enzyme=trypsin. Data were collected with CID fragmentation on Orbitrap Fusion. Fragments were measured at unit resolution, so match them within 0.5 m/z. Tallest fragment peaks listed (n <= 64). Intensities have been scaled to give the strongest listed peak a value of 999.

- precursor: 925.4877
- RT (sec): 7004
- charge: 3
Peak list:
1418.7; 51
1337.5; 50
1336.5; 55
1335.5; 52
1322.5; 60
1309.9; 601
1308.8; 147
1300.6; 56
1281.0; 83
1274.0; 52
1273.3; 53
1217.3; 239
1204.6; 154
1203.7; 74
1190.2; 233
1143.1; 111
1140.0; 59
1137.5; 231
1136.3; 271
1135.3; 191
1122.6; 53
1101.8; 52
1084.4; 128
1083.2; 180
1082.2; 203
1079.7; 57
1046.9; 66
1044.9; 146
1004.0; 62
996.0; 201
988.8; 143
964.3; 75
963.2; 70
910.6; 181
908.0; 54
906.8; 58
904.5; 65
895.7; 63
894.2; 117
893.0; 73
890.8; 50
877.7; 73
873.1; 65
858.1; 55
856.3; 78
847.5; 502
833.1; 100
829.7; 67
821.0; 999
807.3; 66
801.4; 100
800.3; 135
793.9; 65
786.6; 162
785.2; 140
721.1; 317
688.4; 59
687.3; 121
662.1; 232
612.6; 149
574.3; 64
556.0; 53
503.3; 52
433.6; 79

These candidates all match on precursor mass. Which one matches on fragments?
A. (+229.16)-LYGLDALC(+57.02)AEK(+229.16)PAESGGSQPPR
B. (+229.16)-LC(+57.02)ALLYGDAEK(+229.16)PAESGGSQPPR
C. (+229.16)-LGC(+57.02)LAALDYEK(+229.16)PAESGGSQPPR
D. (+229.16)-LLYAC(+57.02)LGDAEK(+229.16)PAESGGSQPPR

Answer: B

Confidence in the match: 0.99
Explained peaks:
* 503.3 = b2
* 574.3 = b3
* 687.3 = b4
* 688.4 = b4+i
* 785.2 = y8
* 800.3 = b5
* 877.7 = y15(2+)
* 996.0 = b14(2+)
* 1044.9 = y18(2+)
* 1136.3 = y20(2+)
* 1203.7 = b19(2+)
* 1300.6 = b21(2+)
* 1335.5 = b10